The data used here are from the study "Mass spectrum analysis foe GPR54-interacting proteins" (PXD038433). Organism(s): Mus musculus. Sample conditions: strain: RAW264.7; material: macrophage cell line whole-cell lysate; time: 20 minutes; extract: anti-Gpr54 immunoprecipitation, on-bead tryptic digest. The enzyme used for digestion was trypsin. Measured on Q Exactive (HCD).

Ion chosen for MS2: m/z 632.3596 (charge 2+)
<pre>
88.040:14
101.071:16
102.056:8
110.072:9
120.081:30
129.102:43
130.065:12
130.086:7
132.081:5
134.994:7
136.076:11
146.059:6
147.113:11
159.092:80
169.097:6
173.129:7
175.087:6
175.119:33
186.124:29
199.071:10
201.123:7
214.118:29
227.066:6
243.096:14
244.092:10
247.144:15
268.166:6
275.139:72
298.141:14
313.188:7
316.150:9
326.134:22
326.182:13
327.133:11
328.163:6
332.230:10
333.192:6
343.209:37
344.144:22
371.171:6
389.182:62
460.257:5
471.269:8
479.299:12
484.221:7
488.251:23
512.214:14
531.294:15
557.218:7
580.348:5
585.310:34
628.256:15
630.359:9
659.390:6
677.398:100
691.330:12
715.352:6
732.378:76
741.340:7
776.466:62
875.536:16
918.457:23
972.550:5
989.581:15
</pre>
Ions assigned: y1 (147.113), y3 (332.230), y4 (479.299), y5 (580.348), y6 (677.398), y7 (776.466), y8 (875.536), y9 (989.581), b2 (275.139), b3 (389.182), b4 (488.251), y1-H2O (129.102), y1-NH3 (130.086), y6-H2O (659.390), y9-NH3 (972.550), b3-H2O (371.171), a2 (247.144), a4 (460.257), int(VNV) (313.188), int(FGK) (333.192), int(PTFGK) (531.294), immonium F (120.081)
Top hit: (fo)-FVNVVPTFGKK - likely